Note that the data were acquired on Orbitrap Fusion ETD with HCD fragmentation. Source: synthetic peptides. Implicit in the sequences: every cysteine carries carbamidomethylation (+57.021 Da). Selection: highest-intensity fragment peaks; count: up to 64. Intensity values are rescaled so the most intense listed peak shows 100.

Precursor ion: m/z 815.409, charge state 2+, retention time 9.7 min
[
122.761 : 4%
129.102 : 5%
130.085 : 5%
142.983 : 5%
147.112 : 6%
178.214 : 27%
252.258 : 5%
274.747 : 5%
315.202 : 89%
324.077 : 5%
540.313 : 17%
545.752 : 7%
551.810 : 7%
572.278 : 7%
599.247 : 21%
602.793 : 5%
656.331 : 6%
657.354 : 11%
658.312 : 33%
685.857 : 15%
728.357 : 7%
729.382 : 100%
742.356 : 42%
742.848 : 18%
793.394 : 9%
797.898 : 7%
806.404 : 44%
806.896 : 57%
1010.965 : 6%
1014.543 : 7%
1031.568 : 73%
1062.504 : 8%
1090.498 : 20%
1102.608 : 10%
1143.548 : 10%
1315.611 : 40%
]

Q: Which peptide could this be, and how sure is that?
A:
#1 GDSGPNAPHRTPQPAK | 0.99

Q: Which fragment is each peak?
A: 129.10 y1-H2O, 130.09 y1-NH3, 147.11 y1, 315.20 y3, 540.31 y5, 545.75 b11(2+), 551.81 y10(2+), 599.25 b7, 657.35 y12(2+), 658.31 b13(2+), 685.86 y13(2+), 729.38 y14(2+), 742.36 b15(2+), 742.85 b15(2+) isotope, 806.40 precursor-H2O(2+), 806.90 precursor-NH3(2+), 1014.54 y9-NH3, 1031.57 y9, 1062.50 a11, 1090.50 b11, 1102.61 y10, 1315.61 b13

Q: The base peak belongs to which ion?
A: The signal at m/z 729.382 is annotated y14(2+): the last 14 residues (SGPNAPHRTPQPAK), charge 2+.

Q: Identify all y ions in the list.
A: y1, y3, y5, y9, y10, y12, y13 and y14.

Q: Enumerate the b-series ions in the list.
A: b7, b11, b13 and b15.